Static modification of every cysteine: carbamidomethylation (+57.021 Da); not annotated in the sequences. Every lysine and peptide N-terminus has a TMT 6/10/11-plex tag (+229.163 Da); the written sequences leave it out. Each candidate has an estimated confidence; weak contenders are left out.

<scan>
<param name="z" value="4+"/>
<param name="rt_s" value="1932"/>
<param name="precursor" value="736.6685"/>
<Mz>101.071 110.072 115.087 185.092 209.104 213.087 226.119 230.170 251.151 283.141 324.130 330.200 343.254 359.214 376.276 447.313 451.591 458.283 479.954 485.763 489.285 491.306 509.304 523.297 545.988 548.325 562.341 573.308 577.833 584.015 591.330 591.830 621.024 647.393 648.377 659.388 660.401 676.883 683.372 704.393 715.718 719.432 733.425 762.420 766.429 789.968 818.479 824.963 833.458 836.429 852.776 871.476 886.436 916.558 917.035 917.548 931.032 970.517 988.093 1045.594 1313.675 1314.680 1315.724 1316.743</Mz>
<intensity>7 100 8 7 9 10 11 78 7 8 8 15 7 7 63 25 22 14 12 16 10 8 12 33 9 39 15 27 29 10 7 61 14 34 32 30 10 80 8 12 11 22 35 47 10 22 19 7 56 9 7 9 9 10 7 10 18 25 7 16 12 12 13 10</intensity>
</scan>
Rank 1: KAEEEHLGILGPQLHADVGDK (confidence 0.99)
Modified residues: only the fixed ones; Theoretical neutral mass: 2942.6434 Da; Mass error: +0.5 ppm; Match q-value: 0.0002; Organism: Homo sapiens; Precursor neutral mass: 2942.645 Da
Ion assignments: 101.071: imm(Q); 110.072: imm(H); 209.104: internal HA; 226.119: internal PQ; 230.170: tag ion; 251.151: internal HL; 283.141: internal GPQ; 324.130: internal HAD; 376.276: y1+; 451.591: b8+++; 485.763: y7++; 489.285: b9+++; 491.306: y2+; 523.297: b5++; 545.988: b11+++; 548.325: y3+; 591.830: b6++; 621.024: b13+++; 647.393: y4+; 648.377: b7++; 676.883: b8++; 683.372: y11++; 733.425: b9++; 762.420: y5+; 766.429: b17+++; 789.968: b10++; 818.479: b11++; 824.963: y14++; 833.458: y6+; 916.558: b4+; 931.032: b13++; 970.517: y7+; 1045.594: b5+

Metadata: The sample derives from Homo sapiens. The proteins had been digested by trypsin. Spectra were acquired by HCD fragmentation; the instrument was Q Exactive.